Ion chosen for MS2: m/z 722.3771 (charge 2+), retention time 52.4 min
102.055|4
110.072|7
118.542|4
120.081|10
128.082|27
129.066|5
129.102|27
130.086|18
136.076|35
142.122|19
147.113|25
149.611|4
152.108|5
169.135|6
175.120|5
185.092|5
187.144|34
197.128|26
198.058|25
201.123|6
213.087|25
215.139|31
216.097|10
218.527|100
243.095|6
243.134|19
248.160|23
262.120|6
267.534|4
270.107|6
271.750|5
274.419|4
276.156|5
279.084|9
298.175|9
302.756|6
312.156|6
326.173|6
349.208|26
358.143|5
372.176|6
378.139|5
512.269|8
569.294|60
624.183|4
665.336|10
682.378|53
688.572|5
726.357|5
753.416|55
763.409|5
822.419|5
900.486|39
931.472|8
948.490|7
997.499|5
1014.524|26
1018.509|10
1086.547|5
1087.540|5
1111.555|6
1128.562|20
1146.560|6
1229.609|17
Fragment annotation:
| m/z | ion |
|---|---|
| 120.081 | immonium F |
| 129.102 | y1-H2O |
| 130.086 | y1-NH3 |
| 136.076 | immonium Y |
| 147.113 | y1 |
| 187.144 | a2 |
| 197.128 | b2-H2O |
| 215.139 | b2 |
| 216.097 | internal TN |
| 248.160 | y2 |
| 262.120 | internal NF |
| 298.175 | b3-H2O |
| 349.208 | y3 |
| 512.269 | y4 |
| 569.294 | y5 |
| 682.378 | y6 |
| 753.416 | y7 |
| 900.486 | y8 |
| 997.499 | y9-NH3 |
| 1014.524 | y9 |
| 1111.555 | y10-NH3 |
| 1128.562 | y10 |
| 1229.609 | y11 |
Proposed sequence: LTTNNFALGYTTK
Certainty: 0.99
Modifications: none | Formula: C65H102N16O21 | Mass error: -0.6 ppm | Bond coverage: 11 of 12 | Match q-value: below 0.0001 | Protein: Voltage-dependent anion-selective channel (porin, Q94920) | Species: Drosophila melanogaster

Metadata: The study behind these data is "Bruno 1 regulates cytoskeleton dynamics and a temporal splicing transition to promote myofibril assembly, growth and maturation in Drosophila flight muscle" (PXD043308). Sample from Drosophila melanogaster. Sample details: material: flight muscle. The proteins had been digested by trypsin. Setup: Q Exactive HF, HCD.